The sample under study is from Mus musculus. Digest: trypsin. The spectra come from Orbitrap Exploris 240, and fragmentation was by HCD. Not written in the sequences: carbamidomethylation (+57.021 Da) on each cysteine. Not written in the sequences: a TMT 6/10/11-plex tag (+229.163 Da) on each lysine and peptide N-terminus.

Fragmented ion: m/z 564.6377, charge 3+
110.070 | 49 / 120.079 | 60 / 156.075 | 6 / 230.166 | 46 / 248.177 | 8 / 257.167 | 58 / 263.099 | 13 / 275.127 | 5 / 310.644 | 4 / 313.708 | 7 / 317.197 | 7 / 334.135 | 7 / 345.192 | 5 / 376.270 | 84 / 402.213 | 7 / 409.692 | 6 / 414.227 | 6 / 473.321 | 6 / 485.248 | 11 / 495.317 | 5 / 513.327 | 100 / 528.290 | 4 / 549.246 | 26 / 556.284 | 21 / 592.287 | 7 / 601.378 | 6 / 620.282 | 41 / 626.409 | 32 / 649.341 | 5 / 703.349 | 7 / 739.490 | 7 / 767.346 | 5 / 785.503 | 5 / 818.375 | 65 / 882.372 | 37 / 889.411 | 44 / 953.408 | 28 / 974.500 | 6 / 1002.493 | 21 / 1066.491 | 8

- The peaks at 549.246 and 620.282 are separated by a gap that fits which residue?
  The separation is 71.036, consistent with alanine (A) at residue mass 71.037.

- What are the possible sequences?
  {"DGM(ox)AFN(deam)ALIHK": "99%"}

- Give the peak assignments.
  y2+ = 513.327 | y1+ = 376.270 | b6-CH4SO+ = 818.375 | imm. F = 120.079 | y2++ = 257.167 | imm. H = 110.070 | whole tag = 230.166 | b7-CH4SO+ = 889.411 | b4+ = 620.282 | b6+ = 882.372 | y3+ = 626.409 | b7+ = 953.408 | b3+ = 549.246 | b4-CH4SO+ = 556.284 | b8-CH4SO+ = 1002.493 | FN(deam) internal = 263.099 | b3-CH4SO+ = 485.248 | b8+ = 1066.491 | a1+ = 317.197 | b2+ = 402.213 | a4+ = 592.287 | AFN(deam) internal = 334.135 | y4+ = 739.490 | y3++ = 313.708 | b5-CH4SO+ = 703.349 | b1+ = 345.192 | y2-H2O+ = 495.317 | b5+ = 767.346

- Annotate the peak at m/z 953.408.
  The peak at m/z 953.408 comes from b7+, that is, the first 7 residues (DGMAFNA), charge 1+.

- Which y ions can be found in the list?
  y1, y2, y3 and y4.

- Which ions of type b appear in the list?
  b1, b2, b3, b4, b5, b6, b7 and b8.

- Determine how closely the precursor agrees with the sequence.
  The theoretical m/z is 564.6446, which gives an error of -12.1 ppm.